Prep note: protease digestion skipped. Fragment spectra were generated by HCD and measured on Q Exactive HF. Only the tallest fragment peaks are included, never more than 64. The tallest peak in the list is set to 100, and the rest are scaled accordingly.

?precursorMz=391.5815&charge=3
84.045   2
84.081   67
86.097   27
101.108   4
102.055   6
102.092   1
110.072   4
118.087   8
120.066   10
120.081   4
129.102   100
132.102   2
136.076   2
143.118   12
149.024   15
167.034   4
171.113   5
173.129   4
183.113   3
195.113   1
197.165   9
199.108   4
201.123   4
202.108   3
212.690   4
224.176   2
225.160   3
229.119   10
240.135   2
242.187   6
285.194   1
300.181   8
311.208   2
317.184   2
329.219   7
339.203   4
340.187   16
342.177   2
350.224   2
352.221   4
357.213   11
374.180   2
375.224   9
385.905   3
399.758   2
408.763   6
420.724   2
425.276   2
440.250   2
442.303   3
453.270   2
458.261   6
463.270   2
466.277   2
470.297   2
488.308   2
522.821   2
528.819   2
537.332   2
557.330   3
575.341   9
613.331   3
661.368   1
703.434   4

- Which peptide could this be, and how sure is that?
  KIDIKSIKEV
Certainty: near certain, 99%
Not ruled out: none

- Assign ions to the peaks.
  84.045 [imm. E-18] | 84.081 [imm. K-17] | 86.097 [imm. L/I] | 101.108 [a_1] | 102.055 [imm. E] | 118.087 [y_1] | 224.176 [b_2-18] | 225.160 [b_2-17] | 229.119 [y_2-18] | 242.187 [b_2] | 329.219 [a_3] | 339.203 [b_3-18] | 340.187 [b_3-17] | 352.221 [y_6^2] | 357.213 [b_3] | 375.224 [y_3] | 385.905 [precursor-17^3] | 399.758 [b_7^2] | 408.763 [y_7^2] | 442.303 [a_4] | 453.270 [b_4-17] | 458.261 [internal SIKE] | 466.277 [y_8^2] | 470.297 [b_4] | 488.308 [y_4] | 522.821 [y_9^2] | 557.330 [y_5-18] | 575.341 [y_5] | 703.434 [y_6]

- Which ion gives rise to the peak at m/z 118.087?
  Peak at m/z 118.087, assigned y_1: the last residue (V), charge 1+.

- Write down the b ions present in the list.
  b2, b3, b4 and b7.

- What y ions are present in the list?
  y1, y3, y4, y5, y6, y7, y8 and y9.

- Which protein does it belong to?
  Inactive phospholipase C-like protein 2 (PLCL2, Q9UPR0), residues 185 to 194.